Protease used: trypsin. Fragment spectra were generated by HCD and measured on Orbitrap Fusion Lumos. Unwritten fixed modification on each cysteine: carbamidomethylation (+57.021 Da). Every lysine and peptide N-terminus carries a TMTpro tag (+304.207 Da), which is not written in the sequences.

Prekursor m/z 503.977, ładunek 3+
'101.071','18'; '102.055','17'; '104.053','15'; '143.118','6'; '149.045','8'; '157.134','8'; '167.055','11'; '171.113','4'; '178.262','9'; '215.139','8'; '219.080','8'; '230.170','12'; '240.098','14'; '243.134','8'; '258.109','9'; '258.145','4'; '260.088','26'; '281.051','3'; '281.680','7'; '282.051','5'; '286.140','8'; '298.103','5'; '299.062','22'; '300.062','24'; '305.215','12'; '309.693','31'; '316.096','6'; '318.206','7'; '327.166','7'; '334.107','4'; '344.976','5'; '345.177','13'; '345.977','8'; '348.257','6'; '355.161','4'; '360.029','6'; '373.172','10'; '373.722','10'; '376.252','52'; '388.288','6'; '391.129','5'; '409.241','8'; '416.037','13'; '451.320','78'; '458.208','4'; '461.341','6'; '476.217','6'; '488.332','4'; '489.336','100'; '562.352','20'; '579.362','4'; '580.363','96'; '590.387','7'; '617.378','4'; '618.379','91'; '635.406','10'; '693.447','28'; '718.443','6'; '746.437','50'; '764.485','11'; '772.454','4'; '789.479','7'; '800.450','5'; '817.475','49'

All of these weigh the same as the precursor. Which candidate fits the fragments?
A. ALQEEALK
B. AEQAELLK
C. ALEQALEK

It's C: ALEQALEK. Matched b and y ions stand at 5 for A, 2 for B and 9 for C.

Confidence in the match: 0.99
Interpreted peaks:
mz,ion
451.320,y1
580.363,y2
693.447,y3
764.485,y4
376.252,b1
489.336,b2
618.379,b3
746.437,b4
817.475,b5
562.352,y2-18
281.680,y2-18(2+)
800.450,b5-17
348.257,a1
461.341,a2
590.387,a3
718.443,a4
789.479,a5
215.139,int(LE-28)
240.098,int(EQ-18)
243.134,int(LE)
258.109,int(EQ)
101.071,immonium Q
102.055,immonium E
305.215,cleaved tag